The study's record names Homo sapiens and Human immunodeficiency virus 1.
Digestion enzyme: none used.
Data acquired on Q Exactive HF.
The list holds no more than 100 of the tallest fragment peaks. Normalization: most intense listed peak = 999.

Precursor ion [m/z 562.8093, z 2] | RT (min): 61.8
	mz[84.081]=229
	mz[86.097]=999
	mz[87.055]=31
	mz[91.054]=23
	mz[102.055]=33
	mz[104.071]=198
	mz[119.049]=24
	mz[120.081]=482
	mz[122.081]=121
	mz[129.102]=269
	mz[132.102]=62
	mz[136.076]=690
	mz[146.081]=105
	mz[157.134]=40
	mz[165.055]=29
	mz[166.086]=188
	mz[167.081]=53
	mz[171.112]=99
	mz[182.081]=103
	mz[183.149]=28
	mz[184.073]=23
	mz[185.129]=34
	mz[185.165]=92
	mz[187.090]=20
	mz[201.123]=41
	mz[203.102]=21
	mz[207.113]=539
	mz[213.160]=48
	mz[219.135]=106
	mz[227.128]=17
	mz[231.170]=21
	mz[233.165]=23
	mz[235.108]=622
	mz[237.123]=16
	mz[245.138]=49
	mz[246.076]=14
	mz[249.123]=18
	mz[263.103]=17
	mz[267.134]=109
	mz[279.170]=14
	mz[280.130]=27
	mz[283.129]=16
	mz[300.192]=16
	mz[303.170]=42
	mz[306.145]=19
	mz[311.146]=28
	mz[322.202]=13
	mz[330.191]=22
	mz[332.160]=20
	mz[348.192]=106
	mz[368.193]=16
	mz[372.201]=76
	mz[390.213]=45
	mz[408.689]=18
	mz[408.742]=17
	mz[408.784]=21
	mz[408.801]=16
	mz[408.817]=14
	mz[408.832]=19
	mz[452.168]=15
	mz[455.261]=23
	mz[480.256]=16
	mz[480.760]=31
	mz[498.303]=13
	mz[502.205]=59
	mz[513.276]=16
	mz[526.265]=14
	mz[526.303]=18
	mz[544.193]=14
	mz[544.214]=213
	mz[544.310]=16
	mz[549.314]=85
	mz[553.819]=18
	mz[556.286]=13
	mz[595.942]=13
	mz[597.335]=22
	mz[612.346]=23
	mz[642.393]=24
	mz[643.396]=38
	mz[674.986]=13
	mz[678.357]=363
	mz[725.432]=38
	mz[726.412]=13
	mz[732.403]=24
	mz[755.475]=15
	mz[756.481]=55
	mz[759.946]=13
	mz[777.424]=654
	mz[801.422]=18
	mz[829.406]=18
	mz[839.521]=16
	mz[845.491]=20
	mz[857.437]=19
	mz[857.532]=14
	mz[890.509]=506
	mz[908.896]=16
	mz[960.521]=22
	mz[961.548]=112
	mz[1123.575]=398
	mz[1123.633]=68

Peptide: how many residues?
The peptide is 9 residues long.

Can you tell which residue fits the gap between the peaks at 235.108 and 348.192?
The distance between the peaks is 113.084, which fits the residue mass of leucine or isoleucine (L/I), 113.084.

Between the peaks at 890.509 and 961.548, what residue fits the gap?
A gap of 71.039 fits alanine (A), residue mass 71.037.

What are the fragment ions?
166.086 (y1 +F); 280.130 (y2 +N); 549.314 (y4 +RL); 678.357 (y5 +E); 777.424 (y6 +V); 890.509 (y7 +I); 961.548 (y8 +A); 235.108 (b2 +YA); 348.192 (b3 +I); 732.403 (b6 +VER); 845.491 (b7 +L); 263.103 (y2-NH3); 207.113 (a2); 157.134 (AI-CO internal); 185.129 (AI internal); 185.165 (IV-CO internal); 213.160 (IV internal); 498.303 (IVER internal); 513.276 (ERLN internal); 86.097 (imm(L/I)); 87.055 (imm(N)); 102.055 (imm(E)); 120.081 (imm(F)); 136.076 (imm(Y))

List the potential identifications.
YAIVERLNF - confident

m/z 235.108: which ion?
The ion b2 accounts for m/z 235.108: the first 2 residues (YA), charge 1+.